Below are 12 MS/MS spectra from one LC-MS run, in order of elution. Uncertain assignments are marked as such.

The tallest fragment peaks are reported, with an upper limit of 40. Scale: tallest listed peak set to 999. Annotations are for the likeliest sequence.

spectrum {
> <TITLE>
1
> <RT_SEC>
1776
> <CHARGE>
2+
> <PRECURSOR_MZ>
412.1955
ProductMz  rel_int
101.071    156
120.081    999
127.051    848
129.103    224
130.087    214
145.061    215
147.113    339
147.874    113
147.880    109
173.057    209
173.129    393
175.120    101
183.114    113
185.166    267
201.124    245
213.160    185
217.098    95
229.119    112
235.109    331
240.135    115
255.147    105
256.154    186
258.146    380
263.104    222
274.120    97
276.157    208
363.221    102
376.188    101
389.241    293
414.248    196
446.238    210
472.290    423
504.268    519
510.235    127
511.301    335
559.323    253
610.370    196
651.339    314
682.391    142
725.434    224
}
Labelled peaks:
147.113 → y1 +K
276.157 → y2 +E
389.241 → y3 +L
504.268 → y4 +D
651.339 → y5 +F
173.057 → b2 +GD
129.103 → y1-H2O
130.087 → y1-NH3
258.146 → y2-H2O
145.061 → a2
376.188 → internal FDL
120.081 → imm F
Peptide call: GDFDLEK, confident, 99%

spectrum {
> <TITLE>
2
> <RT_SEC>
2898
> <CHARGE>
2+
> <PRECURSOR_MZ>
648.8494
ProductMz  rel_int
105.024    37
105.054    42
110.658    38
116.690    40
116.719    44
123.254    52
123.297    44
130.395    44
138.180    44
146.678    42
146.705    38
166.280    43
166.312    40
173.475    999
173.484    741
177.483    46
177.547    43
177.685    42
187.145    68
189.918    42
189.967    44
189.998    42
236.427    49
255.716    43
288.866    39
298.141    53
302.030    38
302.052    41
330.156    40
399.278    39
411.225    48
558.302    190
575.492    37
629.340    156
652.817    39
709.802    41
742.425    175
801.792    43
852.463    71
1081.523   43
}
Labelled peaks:
558.302 → y6
629.340 → y7 +A
742.425 → y8 +L
Peptide call: GSPAELLAPGAGTR, tentative, 60%

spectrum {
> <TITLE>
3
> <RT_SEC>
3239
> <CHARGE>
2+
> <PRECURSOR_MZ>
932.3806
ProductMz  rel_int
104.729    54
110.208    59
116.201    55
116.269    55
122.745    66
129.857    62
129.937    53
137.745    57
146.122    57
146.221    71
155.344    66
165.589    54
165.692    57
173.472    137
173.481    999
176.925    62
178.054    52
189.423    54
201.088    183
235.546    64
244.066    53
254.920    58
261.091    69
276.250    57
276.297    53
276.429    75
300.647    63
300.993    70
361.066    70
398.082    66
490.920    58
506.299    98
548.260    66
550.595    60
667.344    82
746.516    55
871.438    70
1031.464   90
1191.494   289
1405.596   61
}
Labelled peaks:
667.344 → y7
871.438 → y9 +GF
1031.464 → y10 +C(cam)
1191.494 → y11 +C(cam)
1405.596 → y13 +DV
201.088 → b2 +AE
Peptide call: AEEEDVC(cam)C(cam)GFGGTFSAK, fairly confident, 90%

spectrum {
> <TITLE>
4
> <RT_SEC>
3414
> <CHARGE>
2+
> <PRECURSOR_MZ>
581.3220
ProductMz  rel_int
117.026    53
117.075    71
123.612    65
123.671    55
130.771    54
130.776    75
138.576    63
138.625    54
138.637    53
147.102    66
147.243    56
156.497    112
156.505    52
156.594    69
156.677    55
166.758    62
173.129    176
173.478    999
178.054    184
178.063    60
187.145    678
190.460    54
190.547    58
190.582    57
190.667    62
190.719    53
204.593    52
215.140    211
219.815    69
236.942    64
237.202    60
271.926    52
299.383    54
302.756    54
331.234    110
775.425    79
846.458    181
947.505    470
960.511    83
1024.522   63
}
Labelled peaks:
331.234 → y3 +AIK
775.425 → y7
846.458 → y8 +A
947.505 → y9 +T
215.140 → b2 +TL
187.145 → a2
Peptide call: TLTATVEDAIK, fairly confident, 90%

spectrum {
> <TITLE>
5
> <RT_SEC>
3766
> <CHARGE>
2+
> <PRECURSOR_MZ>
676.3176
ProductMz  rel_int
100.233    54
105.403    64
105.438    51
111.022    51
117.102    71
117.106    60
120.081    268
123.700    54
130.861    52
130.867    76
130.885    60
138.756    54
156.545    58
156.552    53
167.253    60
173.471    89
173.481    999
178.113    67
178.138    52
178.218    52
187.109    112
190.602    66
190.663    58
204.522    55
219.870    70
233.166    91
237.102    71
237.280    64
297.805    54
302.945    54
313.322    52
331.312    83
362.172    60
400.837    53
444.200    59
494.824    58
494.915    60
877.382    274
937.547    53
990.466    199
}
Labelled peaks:
877.382 → y7
990.466 → y8 +I
362.172 → b3 +DVF
187.109 → a2
120.081 → imm F
Peptide call: DVFINDEWSAR, tentative, 60%

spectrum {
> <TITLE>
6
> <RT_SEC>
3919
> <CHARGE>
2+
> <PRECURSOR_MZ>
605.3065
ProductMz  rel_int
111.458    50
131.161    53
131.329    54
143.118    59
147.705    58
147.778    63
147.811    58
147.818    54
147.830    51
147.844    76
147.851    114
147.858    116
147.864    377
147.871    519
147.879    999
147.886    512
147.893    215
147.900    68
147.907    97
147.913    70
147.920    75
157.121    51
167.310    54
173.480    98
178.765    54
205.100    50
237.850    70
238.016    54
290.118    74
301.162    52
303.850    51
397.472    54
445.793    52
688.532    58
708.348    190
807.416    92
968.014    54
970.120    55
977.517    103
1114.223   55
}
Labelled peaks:
708.348 → y7
807.416 → y8 +V
977.517 → y10 +GI
290.118 → b3 +TMG
205.100 → a2
Peptide call: TMGIVGFGNTGR, fairly confident, 90%

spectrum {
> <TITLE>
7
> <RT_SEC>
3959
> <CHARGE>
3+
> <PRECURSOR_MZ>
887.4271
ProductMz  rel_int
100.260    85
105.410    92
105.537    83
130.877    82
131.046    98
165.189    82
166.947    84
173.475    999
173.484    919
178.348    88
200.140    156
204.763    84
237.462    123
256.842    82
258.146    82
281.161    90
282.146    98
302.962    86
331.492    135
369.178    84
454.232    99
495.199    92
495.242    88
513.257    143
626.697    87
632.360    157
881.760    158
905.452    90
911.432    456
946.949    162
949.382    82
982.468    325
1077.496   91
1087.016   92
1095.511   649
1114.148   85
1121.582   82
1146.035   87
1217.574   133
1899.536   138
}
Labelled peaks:
632.360 → y6
905.452 → y9 +SAD
911.432 → y18^2
946.949 → y19^2 +A
982.468 → y20^2 +A
1095.511 → y22^2 +PE
1146.035 → y23^2 +T
1087.016 → y22-NH3^2
281.161 → b3-H2O
282.146 → b3-NH3
454.232 → b5-NH3
200.140 → a2
881.760 → parent-NH3^3
369.178 → internal PEAA
Peptide call: QVAATPEAAPVSDMGDSKSADMAALAR, fairly confident, 90%

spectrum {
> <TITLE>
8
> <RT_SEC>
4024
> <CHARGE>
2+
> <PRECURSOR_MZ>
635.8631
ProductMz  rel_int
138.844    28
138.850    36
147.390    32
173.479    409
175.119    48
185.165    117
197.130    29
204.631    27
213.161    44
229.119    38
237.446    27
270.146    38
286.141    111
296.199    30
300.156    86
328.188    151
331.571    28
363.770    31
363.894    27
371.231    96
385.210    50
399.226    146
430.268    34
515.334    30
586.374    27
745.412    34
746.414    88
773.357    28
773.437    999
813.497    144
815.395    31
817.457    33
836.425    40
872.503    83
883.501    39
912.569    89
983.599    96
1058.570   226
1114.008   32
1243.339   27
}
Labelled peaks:
175.119 → y1 +R
773.437 → y7
872.503 → y8 +V
1058.570 → y10 +DA
213.161 → b2 +VL
328.188 → b3 +D
399.226 → b4 +A
185.165 → a2
371.231 → a4
197.130 → internal VP
229.119 → internal LD
286.141 → internal DAV
296.199 → internal VPV
300.156 → internal LDA
Peptide call: VLDAVPVVTAMR, fairly confident, 90%

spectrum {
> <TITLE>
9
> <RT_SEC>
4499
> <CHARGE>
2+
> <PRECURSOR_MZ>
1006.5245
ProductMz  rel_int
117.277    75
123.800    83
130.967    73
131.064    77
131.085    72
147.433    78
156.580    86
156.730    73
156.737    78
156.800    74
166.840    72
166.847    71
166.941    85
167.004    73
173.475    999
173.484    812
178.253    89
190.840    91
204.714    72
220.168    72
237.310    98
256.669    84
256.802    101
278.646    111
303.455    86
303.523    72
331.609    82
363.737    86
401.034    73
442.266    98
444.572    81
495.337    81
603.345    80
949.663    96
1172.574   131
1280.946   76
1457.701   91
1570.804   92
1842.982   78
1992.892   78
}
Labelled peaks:
1172.574 → y12
1457.701 → y15 +ADV
1570.804 → y16 +L
442.266 → b5
Peptide call: VASAILADVGGDTSHAAITSR, tentative, 60%

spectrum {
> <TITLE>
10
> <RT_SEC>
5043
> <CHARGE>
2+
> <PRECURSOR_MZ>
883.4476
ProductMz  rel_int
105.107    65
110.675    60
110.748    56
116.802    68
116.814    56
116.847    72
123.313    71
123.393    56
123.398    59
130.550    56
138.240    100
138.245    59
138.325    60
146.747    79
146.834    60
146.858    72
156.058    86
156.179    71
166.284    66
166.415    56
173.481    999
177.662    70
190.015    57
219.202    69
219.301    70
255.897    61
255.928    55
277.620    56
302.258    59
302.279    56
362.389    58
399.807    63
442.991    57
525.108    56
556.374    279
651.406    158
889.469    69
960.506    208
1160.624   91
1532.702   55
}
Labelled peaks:
889.469 → y9
960.506 → y10 +A
1160.624 → y12 +TV
Peptide call: LTDFETVAIEDAGSLGK, tentative, 60%

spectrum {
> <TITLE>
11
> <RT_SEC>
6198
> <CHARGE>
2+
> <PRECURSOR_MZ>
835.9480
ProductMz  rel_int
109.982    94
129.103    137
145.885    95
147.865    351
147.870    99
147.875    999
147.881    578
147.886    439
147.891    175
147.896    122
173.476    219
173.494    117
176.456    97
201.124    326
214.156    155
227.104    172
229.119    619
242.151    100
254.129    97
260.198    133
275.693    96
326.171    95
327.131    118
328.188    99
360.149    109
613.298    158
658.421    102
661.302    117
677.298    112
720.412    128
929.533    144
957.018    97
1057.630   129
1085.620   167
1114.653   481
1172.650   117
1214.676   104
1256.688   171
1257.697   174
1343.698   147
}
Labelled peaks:
929.533 → y8
1085.620 → y10 +GV
1214.676 → y11 +E
1343.698 → y12 +E
229.119 → b2 +EV
328.188 → b3 +V
129.103 → y1-H2O
201.124 → a2
Peptide call: EVVEEGVQDIVDLVK, fairly confident, 90%

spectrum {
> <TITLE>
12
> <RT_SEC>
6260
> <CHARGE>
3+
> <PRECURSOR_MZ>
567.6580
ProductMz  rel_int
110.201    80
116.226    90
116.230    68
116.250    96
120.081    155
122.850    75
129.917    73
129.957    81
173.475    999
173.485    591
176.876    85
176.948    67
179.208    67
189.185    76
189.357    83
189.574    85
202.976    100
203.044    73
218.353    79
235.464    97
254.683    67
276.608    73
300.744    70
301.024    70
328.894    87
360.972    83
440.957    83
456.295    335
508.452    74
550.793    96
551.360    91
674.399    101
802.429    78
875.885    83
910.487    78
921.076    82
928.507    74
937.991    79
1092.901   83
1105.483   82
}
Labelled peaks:
456.295 → y4
674.399 → y6 +AF
928.507 → b9
910.487 → b9-H2O
120.081 → imm F
Peptide call: VGTTVIIEDVAFPIAR, tentative, 60%

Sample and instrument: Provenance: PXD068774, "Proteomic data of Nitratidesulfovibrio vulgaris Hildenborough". The sample was obtained from Nitratidesulfovibrio vulgaris str. Hildenborough. The study examines how the sulfonamide antibiotic sulfamethoxazole (SMX) affects the physiology and proteome of the sulfate-reducing bacterium Nitratidesulfovibrio vulgaris Hildenborough, which transforms SMX anaerobically. Triplicate cultures grown on hydrogen plus acetate with sulfate, with or without 100 µM SMX, and SMX cultures grown with lactate and sulfate were harvested in stationary phase for label-free shotgun proteomics. Conditions of this sample: strain: Hildenborough DSM 644; material: whole cell pellet; treatment: no sulfamethoxazole; dose: 0 µM; medium: hydrogen, acetate, sulfate; time: day 31, late stationary phase; extract: tryptic digest of crude extract. The proteins had been digested by trypsin. Recorded with HCD fragmentation (instrument: Orbitrap Fusion).